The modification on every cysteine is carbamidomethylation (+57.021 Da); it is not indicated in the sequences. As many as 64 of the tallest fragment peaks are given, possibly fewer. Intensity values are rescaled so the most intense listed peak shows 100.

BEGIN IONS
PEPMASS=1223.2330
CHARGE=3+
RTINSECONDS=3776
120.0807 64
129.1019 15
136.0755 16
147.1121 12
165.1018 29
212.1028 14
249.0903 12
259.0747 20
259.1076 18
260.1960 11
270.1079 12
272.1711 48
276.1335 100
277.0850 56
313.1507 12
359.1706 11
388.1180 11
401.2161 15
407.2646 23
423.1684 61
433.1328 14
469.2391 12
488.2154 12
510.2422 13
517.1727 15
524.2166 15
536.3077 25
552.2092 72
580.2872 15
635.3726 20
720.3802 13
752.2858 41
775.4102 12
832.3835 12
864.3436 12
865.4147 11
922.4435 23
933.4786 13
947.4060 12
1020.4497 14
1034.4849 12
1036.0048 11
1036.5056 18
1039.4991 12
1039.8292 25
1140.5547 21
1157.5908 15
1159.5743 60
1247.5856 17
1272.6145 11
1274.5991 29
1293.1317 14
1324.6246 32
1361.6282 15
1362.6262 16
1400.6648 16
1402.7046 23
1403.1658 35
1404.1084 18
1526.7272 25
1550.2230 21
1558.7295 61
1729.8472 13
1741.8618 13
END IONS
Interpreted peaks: 120.0807 imm. F; 129.1019 y1-H2O; 147.1121 y1; 212.1028 int PN; 249.0903 int M[Oxidation]E-CO; 259.0747 int M[Oxidation]E-H2O; 259.1076 b2-NH3; 260.1960 y2; 276.1335 b2; 277.0850 int M[Oxidation]E; 313.1507 int PNT; 359.1706 b3-CH4SO; 407.2646 y3; 423.1684 b3; 469.2391 int PNTGV; 488.2154 b4-CH4SO; 524.2166 a4; 536.3077 y4; 552.2092 b4; 635.3726 y5; 864.3436 b7; 922.4435 y15++; 1020.4497 b9; 1036.0048 y18++; 1036.5056 y18++ isotope; 1140.5547 y9-NH3; 1157.5908 y9; 1272.6145 y10; 1324.6246 y23++; 1400.6648 y11; 1550.2230 y28-NH3++; 1558.7295 y28++
Shortlist:
#1 FQM[Oxidation]EPNTGVTFDDVAGVDEAKQDFM[Oxidation]EVVEFLK, fairly high
Formula: C162H243N37O56S2
Mass error: +0.7 ppm
Share of listed intensity explained: 57%
Bonds covered: 15 of 31
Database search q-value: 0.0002

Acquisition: Source organism: Arabidopsis thaliana. Sample conditions: strain: Col-0; genotype: wild type; material: thylakoid stroma lamellae fraction. The proteins had been digested by trypsin. The mass spectrometer used was Q Exactive, with HCD as the fragmentation method.